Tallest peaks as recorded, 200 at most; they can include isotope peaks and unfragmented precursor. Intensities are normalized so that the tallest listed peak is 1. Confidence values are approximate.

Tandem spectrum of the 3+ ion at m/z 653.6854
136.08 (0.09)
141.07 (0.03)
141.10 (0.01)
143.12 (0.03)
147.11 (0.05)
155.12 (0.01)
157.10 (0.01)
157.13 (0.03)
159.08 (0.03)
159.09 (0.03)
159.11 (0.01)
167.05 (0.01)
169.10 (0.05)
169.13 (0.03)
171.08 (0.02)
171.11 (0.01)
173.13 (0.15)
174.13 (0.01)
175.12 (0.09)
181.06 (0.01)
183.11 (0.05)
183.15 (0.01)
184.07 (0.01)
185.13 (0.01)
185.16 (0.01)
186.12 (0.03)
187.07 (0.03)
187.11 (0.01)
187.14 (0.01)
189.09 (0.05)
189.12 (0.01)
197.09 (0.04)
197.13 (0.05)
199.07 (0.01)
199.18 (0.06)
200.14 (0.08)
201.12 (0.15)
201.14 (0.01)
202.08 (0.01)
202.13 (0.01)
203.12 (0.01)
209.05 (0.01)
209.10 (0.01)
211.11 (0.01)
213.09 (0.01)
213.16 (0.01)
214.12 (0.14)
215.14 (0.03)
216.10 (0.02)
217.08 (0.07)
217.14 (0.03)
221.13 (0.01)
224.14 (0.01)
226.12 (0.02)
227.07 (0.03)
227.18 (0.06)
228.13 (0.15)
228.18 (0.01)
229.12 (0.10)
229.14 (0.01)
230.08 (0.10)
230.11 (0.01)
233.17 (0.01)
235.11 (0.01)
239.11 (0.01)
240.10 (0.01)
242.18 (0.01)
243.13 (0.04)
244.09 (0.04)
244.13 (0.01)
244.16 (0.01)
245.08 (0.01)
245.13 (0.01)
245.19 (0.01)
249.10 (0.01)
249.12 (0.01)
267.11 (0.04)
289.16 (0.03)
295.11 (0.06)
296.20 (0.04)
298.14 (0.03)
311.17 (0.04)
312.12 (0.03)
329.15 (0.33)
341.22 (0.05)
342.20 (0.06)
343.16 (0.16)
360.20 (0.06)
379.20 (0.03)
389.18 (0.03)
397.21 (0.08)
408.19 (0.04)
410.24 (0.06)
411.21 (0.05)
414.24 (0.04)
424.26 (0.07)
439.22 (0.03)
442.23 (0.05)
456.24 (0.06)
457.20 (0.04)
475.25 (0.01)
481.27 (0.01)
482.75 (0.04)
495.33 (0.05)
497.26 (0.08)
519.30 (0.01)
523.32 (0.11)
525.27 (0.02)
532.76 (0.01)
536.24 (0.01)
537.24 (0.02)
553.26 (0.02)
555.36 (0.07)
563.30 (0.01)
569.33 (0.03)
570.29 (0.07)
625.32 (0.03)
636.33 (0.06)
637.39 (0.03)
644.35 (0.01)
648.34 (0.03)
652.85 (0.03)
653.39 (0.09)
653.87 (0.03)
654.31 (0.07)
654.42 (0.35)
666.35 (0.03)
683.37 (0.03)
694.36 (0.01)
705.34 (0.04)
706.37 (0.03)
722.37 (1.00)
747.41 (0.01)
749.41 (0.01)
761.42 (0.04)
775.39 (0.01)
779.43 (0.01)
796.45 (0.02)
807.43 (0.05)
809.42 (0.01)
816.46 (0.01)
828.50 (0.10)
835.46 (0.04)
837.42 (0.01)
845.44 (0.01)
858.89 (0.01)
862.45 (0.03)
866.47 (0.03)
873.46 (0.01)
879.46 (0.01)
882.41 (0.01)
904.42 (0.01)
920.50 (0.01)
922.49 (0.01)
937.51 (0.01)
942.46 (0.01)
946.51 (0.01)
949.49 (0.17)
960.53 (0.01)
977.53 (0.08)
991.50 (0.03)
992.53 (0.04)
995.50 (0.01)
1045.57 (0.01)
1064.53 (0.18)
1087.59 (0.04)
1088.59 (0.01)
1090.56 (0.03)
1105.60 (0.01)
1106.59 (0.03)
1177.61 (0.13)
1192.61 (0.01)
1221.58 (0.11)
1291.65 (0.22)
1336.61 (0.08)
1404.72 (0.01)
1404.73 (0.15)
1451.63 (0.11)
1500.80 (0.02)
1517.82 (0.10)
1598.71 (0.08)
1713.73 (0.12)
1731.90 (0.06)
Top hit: VNDILLNLDNIPQHANR
Conf.: 99%
Formula: C84H139N27O27 | Calculated monoisotopic mass: 1958.0334 Da | Precursor error: +0.5 ppm | Intensity explained: 48% | Cleavages seen: 15 of 16 | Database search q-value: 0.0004 | Protein match: Fibronectin type-III domain-containing protein (NEMVEDRAFT_v1g242265, A7S1W3) | Location: 1285-1301 | Species: Nematostella vectensis | Measured neutral mass: 1958.034 Da | Order taken from the database: V1-N2
Interpreted peaks:
* 722.37 = y6+
* 329.15 = b3+
* 1291.65 = y11+
* 1064.53 = y9+
* 949.49 = y8+
* 343.16 = int NDI
* 201.12 = int DI-CO
* 228.13 = int LN
* 1404.73 = y12+
* 214.12 = b2+
* 1177.61 = y10+
* 229.12 = int DI
* 1517.82 = y13+
* 230.08 = int ND
* 175.12 = y1+
* 497.26 = y4+
* 200.14 = int LN-CO
* 456.24 = int NDIL
* 199.18 = int IL-CO
* 342.20 = int DIL
* 227.18 = int IL
* 360.20 = y3+
* 442.23 = b4+
* 341.22 = int LLN
* 835.46 = y7+
* 705.34 = y6-NH3+
* 457.20 = int NLDN
* 197.09 = b2-NH3+
* 414.24 = a4+
* 625.32 = y5+
* 186.12 = a2+
* 312.12 = b3-NH3+
* 1106.59 = b10-H2O+
* 289.16 = y2+
* 1500.80 = y13-NH3+
* 226.12 = int PQ
* 532.76 = y9++
* 694.36 = y12-NH3++
* 873.46 = y15++
* 201.14 = int LN-CO 13C
* 202.08 = int ND-CO
* 475.25 = y8++
* 229.14 = int LN 13C
* 209.10 = int HA
* 202.13 = int DI-CO 13C
* 228.18 = int IL 13C

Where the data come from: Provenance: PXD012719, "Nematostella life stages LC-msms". Sample from Nematostella vectensis. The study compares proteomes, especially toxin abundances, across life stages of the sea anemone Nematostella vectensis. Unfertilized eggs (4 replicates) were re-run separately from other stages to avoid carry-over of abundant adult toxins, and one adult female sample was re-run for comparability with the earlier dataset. Digestion protease: trypsin. MS instrument: Q Exactive. Note that fragments of known charge are reported as if singly charged.